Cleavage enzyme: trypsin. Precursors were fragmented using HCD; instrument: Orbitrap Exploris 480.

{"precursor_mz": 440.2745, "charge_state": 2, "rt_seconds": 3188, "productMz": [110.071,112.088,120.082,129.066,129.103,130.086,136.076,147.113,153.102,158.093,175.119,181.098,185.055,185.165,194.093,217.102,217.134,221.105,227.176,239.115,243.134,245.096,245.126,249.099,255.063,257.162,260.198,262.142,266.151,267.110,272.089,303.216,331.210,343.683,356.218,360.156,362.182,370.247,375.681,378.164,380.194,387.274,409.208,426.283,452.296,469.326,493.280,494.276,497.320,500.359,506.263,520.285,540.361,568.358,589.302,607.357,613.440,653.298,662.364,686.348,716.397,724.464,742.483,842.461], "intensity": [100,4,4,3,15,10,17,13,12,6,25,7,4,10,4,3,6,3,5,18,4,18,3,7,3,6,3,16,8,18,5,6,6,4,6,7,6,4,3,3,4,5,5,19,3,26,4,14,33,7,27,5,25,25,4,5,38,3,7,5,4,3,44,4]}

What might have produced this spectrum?
HELLLVR
Estimated confidence: firm

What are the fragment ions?
110.071 H immonium
112.088 R-NH3 immonium
158.093 y1-NH3
175.119 y1
227.176 internal LL
239.115 a2
243.134 internal EL
249.099 b2-H2O
257.162 y2-NH3
267.110 b2
356.218 internal ELL
362.182 b3-H2O
370.247 y3-NH3
380.194 b3
387.274 y3
493.280 b4
500.359 y4
613.440 y5
724.464 y6-H2O
742.483 y6
Apparently also in the isolation window: RVLGAAPM(ox)PFDK/3 at m/z 439.90, with y1 147.113, y2 262.142, y3 409.208, b4 426.283, b5 497.320, y4 506.263, b6 568.358, y5 653.298